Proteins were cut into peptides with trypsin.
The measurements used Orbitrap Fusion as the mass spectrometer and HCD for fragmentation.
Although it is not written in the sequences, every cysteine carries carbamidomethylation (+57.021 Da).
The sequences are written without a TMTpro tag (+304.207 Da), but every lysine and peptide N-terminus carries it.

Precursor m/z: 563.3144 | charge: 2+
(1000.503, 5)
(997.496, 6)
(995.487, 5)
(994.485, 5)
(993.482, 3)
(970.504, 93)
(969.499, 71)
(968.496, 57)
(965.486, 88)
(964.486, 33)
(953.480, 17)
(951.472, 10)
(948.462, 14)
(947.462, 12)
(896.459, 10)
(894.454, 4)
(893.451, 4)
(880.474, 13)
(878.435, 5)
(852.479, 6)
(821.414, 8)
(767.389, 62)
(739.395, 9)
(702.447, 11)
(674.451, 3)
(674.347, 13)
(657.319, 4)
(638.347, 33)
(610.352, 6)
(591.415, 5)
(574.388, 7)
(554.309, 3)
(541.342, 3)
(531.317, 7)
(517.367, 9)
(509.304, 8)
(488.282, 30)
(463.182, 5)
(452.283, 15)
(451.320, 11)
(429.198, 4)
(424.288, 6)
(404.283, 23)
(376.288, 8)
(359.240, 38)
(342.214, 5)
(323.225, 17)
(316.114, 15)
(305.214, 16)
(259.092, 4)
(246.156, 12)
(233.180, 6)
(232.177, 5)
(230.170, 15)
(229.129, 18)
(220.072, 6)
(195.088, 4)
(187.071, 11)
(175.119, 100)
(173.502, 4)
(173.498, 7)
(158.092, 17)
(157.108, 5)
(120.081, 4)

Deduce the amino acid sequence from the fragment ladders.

The 2+ precursor ion, m/z 563.3144, has neutral mass 1124.614 Da.

y ions in order from the C-terminus, measured from water plus a proton (19.018):
y1 175.119: +156.101 = R
y2 246.156: +71.037 = A
y3 359.240: +113.084 = L/I
y4 488.282: +129.042 = E
y(n) 674.347: +186.065 = possibly W, or A + D, or E + G (order not shown)
Last y -> MH+ (whole peptide): 451.27 = F with the terminal +304.21

Start at 1.007 (a proton) and follow the b series from the N-terminus:
b1 452.283: +451.276 = F with the terminal +304.21
b2 509.304: +57.021 = G
b3 638.347: +129.043 = E
b4 767.389: +129.042 = E
b5 880.474: +113.085 = L/I
Step from the last b ion to MH+ less water: 227.14 = possibly A + R, or L/I + N, or Q + V (order not shown)

The matched peptide reads FGEEIAR and has a calculated mass of 1124.615 Da. These steps cannot tell L from I.

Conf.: secure, 99%
Peak annotations:
m/z 120.081: imm. F
m/z 157.108: y1-H2O
m/z 158.092: y1-NH3
m/z 175.119: y1
m/z 229.129: y2-NH3
m/z 246.156: y2
m/z 305.214: whole tag
m/z 316.114: int(GEE)
m/z 342.214: y3-NH3
m/z 359.240: y3
m/z 424.288: a1
m/z 429.198: int(GEEI)
m/z 452.283: b1
m/z 488.282: y4
m/z 509.304: b2
m/z 554.309: precursor-H2O^2
m/z 610.352: a3
m/z 638.347: b3
m/z 657.319: y6-NH3
m/z 674.347: y6
m/z 739.395: a4
m/z 767.389: b4
m/z 852.479: a5
m/z 880.474: b5